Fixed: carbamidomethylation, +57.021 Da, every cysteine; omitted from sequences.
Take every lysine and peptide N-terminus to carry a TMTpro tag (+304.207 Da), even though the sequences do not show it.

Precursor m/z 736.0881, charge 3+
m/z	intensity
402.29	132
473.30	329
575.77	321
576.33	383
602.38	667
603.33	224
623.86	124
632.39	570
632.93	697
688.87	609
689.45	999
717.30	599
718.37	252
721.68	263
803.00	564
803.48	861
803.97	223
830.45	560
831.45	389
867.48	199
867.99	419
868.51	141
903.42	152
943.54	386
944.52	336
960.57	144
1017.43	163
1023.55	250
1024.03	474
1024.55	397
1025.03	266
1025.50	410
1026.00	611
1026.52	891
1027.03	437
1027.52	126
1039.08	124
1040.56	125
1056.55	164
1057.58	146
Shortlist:
1) RPGAVTYTLLLDEAGGIR [strong]
Modifications: only the fixed ones; Chemical formula: C92[13C]7H165N25[15N]2O29; Error: -0.8 ppm; Backbone bonds with an ion: 7 of 17; Source protein: Dimethylglycine oxidase (KY5_1140, A0A291Q3R3); Position in protein: 532-549; Organism: Streptomyces formicae; Observed mass: 2205.242 Da
Identified fragments:
402.29: y4
473.30: y5
575.77: b8++
602.38: y6
603.33: y6 isotope
623.86: b9-NH3++ or b9-H2O++
632.39: b9++
688.87: b10++
717.30: y7
718.37: y7 isotope
803.00: b12++
830.45: y8
867.99: b13++
903.42: b14++
943.54: y9
1056.55: y10

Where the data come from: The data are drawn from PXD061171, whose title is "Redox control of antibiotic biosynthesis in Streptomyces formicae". The analysed material came from Streptomyces formicae. Recorded for this sample: material: whole-cell biomass; medium: SFM agar; time: 5 days growth. The protein sample was treated with trypsin for digestion. Instrument: Orbitrap Eclipse; fragmentation: CID. Fragment tolerance: 0.5 m/z.